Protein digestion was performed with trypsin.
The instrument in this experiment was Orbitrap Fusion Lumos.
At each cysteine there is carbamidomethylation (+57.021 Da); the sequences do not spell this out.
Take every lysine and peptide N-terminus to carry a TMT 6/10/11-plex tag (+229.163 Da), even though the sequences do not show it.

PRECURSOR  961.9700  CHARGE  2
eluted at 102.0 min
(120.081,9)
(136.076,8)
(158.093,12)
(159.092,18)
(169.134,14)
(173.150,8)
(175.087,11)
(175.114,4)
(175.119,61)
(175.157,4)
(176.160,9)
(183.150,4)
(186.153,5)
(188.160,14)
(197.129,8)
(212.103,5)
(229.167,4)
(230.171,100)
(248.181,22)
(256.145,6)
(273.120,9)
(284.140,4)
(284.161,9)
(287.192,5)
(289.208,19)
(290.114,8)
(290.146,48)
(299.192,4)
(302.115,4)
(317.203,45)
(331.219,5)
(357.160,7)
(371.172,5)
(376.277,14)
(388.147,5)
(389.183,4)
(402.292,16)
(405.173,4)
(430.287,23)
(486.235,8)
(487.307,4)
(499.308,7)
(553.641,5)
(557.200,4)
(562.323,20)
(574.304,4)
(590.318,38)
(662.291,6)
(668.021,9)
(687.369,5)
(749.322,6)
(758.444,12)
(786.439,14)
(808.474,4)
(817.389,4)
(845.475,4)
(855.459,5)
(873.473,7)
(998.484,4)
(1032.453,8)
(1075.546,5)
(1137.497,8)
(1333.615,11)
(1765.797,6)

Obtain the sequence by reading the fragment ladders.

Precursor m/z = 961.9700, charge = 2+, neutral mass = 1921.925 Da.

y ladder (C-terminus first), start = water + proton (19.018):
y1 175.119: +156.101 = R
y2 290.146: +115.027 = D
y3 405.173: +115.027 = D
y5 662.291: +257.118 = a gap (could be A + W, or E + Q, in either order)
y6 749.322: +87.031 = S
y ion 1137.497: +388.175 = an unassigned stretch
y ion 1333.615: +196.118 = a gap (could be P + V, in either order)
Mass difference, last y ion to MH+: 589.32 = an unassigned stretch

b ions read from the N-terminal end; the starting point is a proton (1.007):
b1 317.203: +316.196 = S with the terminal +229.16
b2 430.287: +113.084 = L/I
b3 590.318: +160.031 = C(+57.02)
b4 687.369: +97.051 = P
b5 786.439: +99.070 = V
b6 873.473: +87.034 = S
b ion 1075.546: +202.073 = a gap (could be A + M, or D + S, in either order)

The complement of y 749.322 lies 99.07 from b 1075.546: V

These steps get as far as SLCPVS<gap 202.073>VS<gap 257.118>DDR, leaving the gaps open. Any L could be I.

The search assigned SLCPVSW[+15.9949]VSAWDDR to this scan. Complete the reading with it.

The gap of 202.073 is W[+15.9949], calculated 202.074.
The gap of 257.118 is AW, calculated 257.116.
Calculated mass 1921.920 Da; observed 1921.925 Da.

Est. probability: 0.90
Peak labels: 158.09 (y(1)-NH3) | 159.09 (immonium W) | 169.13 (int PV-CO) | 175.12 (y(1)) | 197.13 (int PV) | 230.17 (tag ion) | 273.12 (y(2)-NH3) | 284.16 (int PVS) | 289.21 (a(1)) | 290.11 (int SW[+15.9949]) | 290.15 (y(2)) | 302.12 (int WD) | 317.20 (b(1)) | 357.16 (int CPV) | 371.17 (int VSW[+15.9949]-H2O) | 388.15 (y(3)-NH3) | 389.18 (int VSW[+15.9949]) | 402.29 (a(2)) | 405.17 (y(3)) | 430.29 (b(2)) | 486.24 (int PVSW[+15.9949]) | 562.32 (a(3)) | 590.32 (b(3)) | 662.29 (y(5)) | 687.37 (b(4)) | 749.32 (y(6)) | 758.44 (a(5)) | 786.44 (b(5)) | 845.48 (a(6)) | 855.46 (b(6)-H2O) | 873.47 (b(6)) | 1032.45 (y(8)-H2O) | 1075.55 (b(7)) | 1137.50 (y(9)) | 1333.62 (y(11))